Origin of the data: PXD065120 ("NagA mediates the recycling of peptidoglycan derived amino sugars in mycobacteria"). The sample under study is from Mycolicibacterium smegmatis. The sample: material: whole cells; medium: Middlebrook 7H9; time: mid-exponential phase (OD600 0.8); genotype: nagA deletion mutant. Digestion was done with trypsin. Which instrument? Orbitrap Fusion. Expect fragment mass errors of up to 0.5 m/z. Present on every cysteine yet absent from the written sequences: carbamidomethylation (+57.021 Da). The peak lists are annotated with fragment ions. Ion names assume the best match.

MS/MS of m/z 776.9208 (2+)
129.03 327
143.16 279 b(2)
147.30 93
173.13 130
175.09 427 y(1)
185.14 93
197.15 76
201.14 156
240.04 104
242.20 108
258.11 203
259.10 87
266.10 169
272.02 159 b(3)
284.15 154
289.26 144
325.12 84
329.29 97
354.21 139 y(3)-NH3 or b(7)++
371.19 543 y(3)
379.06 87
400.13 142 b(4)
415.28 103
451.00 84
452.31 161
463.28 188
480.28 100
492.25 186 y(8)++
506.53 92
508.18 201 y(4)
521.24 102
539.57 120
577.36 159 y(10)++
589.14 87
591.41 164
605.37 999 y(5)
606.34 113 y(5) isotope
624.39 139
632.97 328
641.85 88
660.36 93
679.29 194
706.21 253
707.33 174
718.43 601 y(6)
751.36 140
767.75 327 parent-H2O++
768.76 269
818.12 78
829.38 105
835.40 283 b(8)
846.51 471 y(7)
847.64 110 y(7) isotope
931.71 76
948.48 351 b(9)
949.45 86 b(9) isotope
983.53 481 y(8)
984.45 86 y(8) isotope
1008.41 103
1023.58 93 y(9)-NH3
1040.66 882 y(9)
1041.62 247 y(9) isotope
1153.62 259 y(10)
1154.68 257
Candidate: AAEQLGHQLPHPVR
Match confidence: high, 99%
Explained intensity: 58%
Bonds covered: 11 of 13
Precursor neutral mass: 1551.827 Da